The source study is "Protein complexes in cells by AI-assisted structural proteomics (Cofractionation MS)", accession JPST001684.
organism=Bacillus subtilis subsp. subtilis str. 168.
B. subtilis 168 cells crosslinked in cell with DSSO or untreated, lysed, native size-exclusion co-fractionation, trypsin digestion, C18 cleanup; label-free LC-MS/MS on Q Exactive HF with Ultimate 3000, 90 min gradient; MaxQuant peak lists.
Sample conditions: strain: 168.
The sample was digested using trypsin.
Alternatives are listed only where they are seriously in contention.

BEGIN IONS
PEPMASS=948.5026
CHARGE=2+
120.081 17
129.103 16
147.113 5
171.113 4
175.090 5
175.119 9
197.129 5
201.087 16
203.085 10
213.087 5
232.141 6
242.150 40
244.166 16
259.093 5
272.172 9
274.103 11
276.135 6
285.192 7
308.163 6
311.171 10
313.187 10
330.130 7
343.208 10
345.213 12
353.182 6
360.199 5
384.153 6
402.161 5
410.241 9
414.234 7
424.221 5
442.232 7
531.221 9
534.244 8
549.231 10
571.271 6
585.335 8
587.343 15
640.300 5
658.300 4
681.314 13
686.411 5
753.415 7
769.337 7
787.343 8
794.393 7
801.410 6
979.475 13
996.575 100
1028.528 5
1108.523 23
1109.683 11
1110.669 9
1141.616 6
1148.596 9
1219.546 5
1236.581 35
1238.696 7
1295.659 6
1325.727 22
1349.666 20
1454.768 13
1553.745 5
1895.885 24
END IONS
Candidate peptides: {"AGLAEESQ[Deamidated]IPNVVLETPK": 0.99}
Calculated monoisotopic mass: 1894.9888 Da
Share of listed intensity explained: 52%
Backbone bonds with an ion: 12 of 17
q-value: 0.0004
Source protein: Arginine--tRNA ligase (argS, P46906)
Position in protein: 22-39
Fragment assignments: 129.103 -> y1-H2O, 147.113 -> y1, 171.113 -> int(GL), 201.087 -> int(AE), 242.150 -> b3, 244.166 -> y2, 259.093 -> int(EE), 285.192 -> a4, 311.171 -> int(PNV), 313.187 -> b4, 330.130 -> int(AEE), 345.213 -> y3, 410.241 -> int(PNVV), 414.234 -> a5, 424.221 -> b5-H2O, 442.232 -> b5, 571.271 -> b6, 587.343 -> y5, 640.300 -> b7-H2O, 658.300 -> b7, 686.411 -> y6, 769.337 -> b8-H2O, 787.343 -> b8, 979.475 -> b10-H2O, 996.575 -> y9, 1238.696 -> y11, 1325.727 -> y12, 1454.768 -> y13